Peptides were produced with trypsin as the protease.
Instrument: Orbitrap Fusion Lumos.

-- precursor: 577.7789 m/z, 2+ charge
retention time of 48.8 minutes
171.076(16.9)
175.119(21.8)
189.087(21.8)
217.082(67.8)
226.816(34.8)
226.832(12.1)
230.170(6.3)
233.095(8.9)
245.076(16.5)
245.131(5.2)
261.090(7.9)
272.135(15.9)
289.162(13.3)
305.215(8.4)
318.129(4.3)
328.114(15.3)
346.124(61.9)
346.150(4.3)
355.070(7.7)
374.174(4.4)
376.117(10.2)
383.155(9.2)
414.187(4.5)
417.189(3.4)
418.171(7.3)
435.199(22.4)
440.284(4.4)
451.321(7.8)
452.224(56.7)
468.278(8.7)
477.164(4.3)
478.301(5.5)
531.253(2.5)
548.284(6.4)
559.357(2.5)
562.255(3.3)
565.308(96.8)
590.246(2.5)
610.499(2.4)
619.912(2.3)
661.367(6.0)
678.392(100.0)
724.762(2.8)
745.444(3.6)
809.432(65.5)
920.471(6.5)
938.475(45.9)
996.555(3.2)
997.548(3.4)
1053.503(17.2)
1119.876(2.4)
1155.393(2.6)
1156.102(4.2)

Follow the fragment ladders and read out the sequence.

The 2+ precursor at m/z 577.7789 corresponds to a neutral mass of 1153.543 Da.

y series, reading in from the C-terminus, initial value water plus a proton (19.018):
y1 175.119: +156.101 = R
y2 289.162: +114.043 = N
y3 452.224: +163.062 = Y
y4 565.308: +113.084 = L/I
y5 678.392: +113.084 = L/I
y6 809.432: +131.040 = M
y7 938.475: +129.043 = E
y8 1053.503: +115.028 = D
Beyond the last y ion, up to the whole peptide (MH+): 101.05 = T

The b-ion series, read from the N-terminus, with a start of 1.007 (one proton):
b2 217.082: +216.075 = a gap, perhaps C + L/I, or D + T, or E + S
b3 346.124: +129.042 = E
b4 477.164: +131.040 = M
b5 590.246: +113.082 = L/I

Matched to TDEMLIYNR, 1153.544 Da calc. The mass differences alone cannot distinguish L from I.

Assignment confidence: 99%
Annotated peaks: y1+ (175.12); a2+ (189.09); b2+ (217.08); EM-CO internal (233.10); DE internal (245.08); ML internal (245.13); EM internal (261.09); y2-NH3+ (272.14); y2+ (289.16); a3+ (318.13); b3-H2O+ (328.11); b3+ (346.12); EML internal (374.17); DEM internal (376.12); y3-NH3+ (435.20); y3+ (452.22); b4+ (477.16); y4-NH3+ (548.28); a5+ (562.26); y4+ (565.31); b5+ (590.25); y5-NH3+ (661.37); y5+ (678.39); y6+ (809.43); y7-H2O+ (920.47); y7+ (938.48); y8+ (1053.50)